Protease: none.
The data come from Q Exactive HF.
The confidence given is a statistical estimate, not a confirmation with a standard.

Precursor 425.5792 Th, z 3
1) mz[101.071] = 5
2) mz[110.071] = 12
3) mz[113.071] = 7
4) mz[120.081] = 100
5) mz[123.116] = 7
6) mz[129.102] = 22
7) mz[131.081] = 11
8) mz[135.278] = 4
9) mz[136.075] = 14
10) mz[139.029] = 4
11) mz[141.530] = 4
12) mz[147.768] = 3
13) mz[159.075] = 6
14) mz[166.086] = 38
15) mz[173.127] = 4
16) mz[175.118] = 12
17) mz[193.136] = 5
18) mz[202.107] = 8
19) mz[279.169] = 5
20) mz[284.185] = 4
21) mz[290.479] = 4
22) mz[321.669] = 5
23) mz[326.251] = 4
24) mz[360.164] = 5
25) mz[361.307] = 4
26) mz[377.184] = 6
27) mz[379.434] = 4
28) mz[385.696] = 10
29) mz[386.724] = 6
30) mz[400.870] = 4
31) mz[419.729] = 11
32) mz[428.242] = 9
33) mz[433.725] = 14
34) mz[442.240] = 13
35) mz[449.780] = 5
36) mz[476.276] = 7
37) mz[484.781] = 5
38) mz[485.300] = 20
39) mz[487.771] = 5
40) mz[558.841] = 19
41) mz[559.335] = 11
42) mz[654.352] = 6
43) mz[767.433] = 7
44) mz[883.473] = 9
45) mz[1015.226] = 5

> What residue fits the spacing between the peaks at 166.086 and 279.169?
The separation is 113.083, consistent with leucine or isoleucine (L/I) at residue mass 113.084.

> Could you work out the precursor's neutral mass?
Computed: 1273.716 Da. Method: (m/z − 1.00728) × 3.

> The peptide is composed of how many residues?
Length: 10 residues.

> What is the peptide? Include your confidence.
- KRNENQLIIF: very high, 99%

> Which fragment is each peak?
y1 = 166.086 | y2 = 279.169 | b5++ = 321.669 | b6++ = 385.696 | b7 = 883.473 | b7++ = 442.240 | b6-NH3++ = 377.184 | b7-NH3++ = 433.725 | imm(Q) = 101.071 | imm(F) = 120.081

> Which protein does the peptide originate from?
Splicing factor 3B subunit 3 (SF3B3, Q15393), residues 1015 to 1024.

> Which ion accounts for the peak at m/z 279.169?
m/z 279.169 is y2: the last 2 residues (IF), charge 1+.

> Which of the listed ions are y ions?
y1 and y2.

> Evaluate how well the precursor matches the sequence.
Calculation gives m/z 425.5787, hence an error of +1.2 ppm.